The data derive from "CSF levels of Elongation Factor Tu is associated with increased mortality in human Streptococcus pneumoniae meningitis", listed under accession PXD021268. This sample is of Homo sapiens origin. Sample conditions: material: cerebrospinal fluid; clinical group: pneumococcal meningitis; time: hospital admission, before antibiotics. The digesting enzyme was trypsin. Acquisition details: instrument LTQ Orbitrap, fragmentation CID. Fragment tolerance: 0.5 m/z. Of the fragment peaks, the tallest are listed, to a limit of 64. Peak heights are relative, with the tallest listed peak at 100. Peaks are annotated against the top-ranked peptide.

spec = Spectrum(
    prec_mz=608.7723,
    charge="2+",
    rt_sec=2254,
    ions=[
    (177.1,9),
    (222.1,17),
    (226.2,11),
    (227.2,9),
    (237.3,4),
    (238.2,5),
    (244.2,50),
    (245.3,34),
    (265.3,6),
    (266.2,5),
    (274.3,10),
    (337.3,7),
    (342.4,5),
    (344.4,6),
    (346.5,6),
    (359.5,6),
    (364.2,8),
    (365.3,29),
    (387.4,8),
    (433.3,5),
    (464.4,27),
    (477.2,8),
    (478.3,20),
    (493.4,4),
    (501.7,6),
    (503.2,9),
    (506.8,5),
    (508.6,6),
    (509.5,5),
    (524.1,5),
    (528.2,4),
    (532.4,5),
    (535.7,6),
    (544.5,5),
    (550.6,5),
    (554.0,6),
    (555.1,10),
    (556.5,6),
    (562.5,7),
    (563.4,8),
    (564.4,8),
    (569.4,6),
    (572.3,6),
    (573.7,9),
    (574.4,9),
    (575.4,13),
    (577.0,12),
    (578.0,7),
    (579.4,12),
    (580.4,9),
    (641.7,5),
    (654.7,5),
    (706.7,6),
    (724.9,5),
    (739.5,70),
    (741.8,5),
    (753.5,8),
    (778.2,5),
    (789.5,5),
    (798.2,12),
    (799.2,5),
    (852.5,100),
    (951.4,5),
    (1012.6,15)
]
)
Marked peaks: a1 at 177.1; a2 at 337.3; b2 at 365.3; y4 at 464.4; b3 at 478.3; y8^2 at 506.8; y5-H2O at 574.4; y5-NH3 at 575.4; y6 at 739.5; b5 at 753.5; y7 at 852.5; b7-H2O at 951.4; y8 at 1012.6
Sequences that fit:
1) [Carbamidomethyl]-FC[Carbamidomethyl]LFQSETK [85%]
Theoretical neutral mass: 1215.5594 Da
Error: -24.1 ppm
Explained intensity: 43%
Protein match: Lactotransferrin (LTF, P02788)
Residues: 650-658
Taxon: Homo sapiens
Measured neutral mass: 1215.530 Da
Order not fixed by the main ion series: F4-Q5, S6-K9